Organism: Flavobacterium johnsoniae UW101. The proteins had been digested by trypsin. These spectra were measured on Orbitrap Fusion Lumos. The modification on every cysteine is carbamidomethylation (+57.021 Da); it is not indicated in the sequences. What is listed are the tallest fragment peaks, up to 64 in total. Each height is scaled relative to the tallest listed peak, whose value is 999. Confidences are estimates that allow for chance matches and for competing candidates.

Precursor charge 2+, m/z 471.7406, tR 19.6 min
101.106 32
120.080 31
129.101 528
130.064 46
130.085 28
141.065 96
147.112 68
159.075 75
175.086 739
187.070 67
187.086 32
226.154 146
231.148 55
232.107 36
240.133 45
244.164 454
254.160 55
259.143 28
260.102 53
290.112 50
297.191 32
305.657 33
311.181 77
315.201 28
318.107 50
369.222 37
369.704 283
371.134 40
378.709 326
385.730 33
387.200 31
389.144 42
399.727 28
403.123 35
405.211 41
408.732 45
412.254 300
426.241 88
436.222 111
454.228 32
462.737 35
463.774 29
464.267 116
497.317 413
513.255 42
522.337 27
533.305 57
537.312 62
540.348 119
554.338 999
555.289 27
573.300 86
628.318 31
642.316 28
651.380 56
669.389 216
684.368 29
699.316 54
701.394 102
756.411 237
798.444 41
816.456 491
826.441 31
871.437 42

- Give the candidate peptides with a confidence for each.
  ADW(+15.99)GPRPK - high, 90%

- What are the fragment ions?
  immonium K at 101.106 | y1-H2O+ at 129.101 | y1-NH3+ at 130.085 | y1+ at 147.112 | a2+ at 159.075 | b2+ at 187.070 | y2-H2O+ at 226.154 | y2+ at 244.164 | internal GPR at 311.181 | b3-H2O+ at 371.134 | y6++ at 378.709 | b3+ at 389.144 | y7++ at 436.222 | parent-H2O++ at 462.737 | y4+ at 497.317 | internal W(+15.99)GPR at 513.255 | y5-NH3+ at 537.312 | y5+ at 554.338 | b6+ at 699.316 | y6+ at 756.411 | y7+ at 871.437

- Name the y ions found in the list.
  y1, y2, y4, y5, y6 and y7.

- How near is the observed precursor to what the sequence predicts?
  Theoretical m/z = 471.7432, thus error = -5.6 ppm.